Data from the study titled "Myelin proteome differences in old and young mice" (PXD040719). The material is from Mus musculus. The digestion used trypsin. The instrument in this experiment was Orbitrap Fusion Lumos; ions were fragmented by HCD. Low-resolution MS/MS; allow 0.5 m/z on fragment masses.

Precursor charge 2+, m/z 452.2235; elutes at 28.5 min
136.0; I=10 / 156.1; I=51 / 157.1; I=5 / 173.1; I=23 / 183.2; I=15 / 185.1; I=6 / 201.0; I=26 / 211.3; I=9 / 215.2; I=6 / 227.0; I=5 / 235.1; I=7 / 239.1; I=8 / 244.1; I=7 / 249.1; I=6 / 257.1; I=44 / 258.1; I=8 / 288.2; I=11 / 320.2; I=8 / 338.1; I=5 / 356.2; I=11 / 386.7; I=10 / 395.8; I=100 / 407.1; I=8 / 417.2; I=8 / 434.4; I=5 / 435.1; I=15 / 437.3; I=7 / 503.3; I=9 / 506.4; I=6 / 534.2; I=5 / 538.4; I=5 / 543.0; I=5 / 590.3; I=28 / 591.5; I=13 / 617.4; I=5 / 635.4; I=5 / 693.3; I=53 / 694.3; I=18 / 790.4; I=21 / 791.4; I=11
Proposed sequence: LPCSFVTH (prob. 99%)
Mods: none
Elemental formula: C41H62N10O11S
Calculated monoisotopic mass: 902.4320 Da
Error: +0.5 ppm
Intensity explained: 66%
Bonds covered: 7 of 7
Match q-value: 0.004
Neutral mass: 902.432 Da
Termini: one end was not made by the enzyme
Residues whose order the peaks leave open: none
Matched peaks: y7(2+) (395.8), y6 (693.3), y1 (156.1), y2 (257.1), y5 (590.3), y7 (790.4), y6 M+1 (694.3), a2 (183.2), y5 M+1 (591.5), y3 (356.2), y7 M+1 (791.4), y7-H2O(2+) (386.7), y4 (503.3), b2 (211.3), y2-H2O (239.1)